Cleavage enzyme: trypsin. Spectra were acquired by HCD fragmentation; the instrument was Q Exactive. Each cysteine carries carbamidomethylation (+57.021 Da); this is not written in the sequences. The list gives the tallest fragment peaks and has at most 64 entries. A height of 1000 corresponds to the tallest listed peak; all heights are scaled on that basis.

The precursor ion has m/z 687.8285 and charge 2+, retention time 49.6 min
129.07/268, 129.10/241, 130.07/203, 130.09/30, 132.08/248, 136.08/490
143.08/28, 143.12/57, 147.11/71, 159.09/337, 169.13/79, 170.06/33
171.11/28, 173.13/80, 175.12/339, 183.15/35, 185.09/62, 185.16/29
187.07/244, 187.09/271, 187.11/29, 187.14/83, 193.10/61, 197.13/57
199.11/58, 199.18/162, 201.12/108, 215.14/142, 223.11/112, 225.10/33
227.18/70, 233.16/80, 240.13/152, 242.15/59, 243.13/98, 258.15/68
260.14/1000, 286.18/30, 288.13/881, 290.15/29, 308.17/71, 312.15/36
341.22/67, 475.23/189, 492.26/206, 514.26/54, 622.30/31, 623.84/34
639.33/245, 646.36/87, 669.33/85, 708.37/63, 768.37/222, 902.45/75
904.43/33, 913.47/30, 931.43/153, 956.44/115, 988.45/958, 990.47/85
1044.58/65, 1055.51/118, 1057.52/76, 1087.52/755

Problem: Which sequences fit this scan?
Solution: TWVGYEFPGYR (prob. 0.99)

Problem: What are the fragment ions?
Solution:
ion	m/z
y1	175.12
y4	492.26
y5	639.33
y6	768.37
y7	931.43
y8	988.45
y9	1087.52
b2	288.13
y4-NH3	475.23
y5-NH3	622.30
a2	260.14
imm Y	136.08
imm W	159.09